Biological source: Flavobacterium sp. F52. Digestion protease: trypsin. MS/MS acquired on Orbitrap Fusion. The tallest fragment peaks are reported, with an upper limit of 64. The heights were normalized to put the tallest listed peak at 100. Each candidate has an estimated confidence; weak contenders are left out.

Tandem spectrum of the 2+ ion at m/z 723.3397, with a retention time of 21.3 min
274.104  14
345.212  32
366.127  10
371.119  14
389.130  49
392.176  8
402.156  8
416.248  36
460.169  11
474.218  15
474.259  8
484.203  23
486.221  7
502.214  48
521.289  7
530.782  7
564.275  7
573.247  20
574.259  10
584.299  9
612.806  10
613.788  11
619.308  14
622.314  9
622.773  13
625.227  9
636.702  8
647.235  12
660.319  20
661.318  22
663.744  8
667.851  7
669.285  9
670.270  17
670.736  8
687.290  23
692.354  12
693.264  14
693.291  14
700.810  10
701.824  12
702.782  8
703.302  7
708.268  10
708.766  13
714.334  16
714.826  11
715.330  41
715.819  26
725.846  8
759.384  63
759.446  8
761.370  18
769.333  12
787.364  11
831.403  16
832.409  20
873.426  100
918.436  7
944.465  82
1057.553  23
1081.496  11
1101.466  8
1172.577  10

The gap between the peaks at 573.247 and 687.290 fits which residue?
The distance between the peaks is 114.043, which fits the residue mass of asparagine (N), 114.043.

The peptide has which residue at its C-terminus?
Lysine (K)

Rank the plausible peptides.
  SDADLANVEDAPTK [firm]

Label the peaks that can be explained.
y3 (345.212) | y4 (416.248) | y6 (660.319) | y7 (759.384) | y8 (873.426) | y9 (944.465) | y10 (1057.553) | y11 (1172.577) | y12 2+ (622.314) | b3 (274.104) | b4 (389.130) | b5 (502.214) | b6 (573.247) | b7 (687.290) | b11 (1101.466) | y12-NH3 2+ (613.788) | b4-H2O (371.119) | b5-H2O (484.203) | b7-H2O (669.285) | b7-NH3 (670.270) | b8-NH3 (769.333) | a5 (474.218) | prec-H2O 2+ (714.334) | prec-NH3 2+ (714.826)

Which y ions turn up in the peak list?
y3, y4, y6, y7, y8, y9, y10, y11 and y12.

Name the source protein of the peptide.
GldK (pkn1_2, A0A1G5KD68, Flavobacterium anhuiense), residues 55 to 68.

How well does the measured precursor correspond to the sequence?
Taking 723.3414 as the calculated m/z, the error equals -2.3 ppm.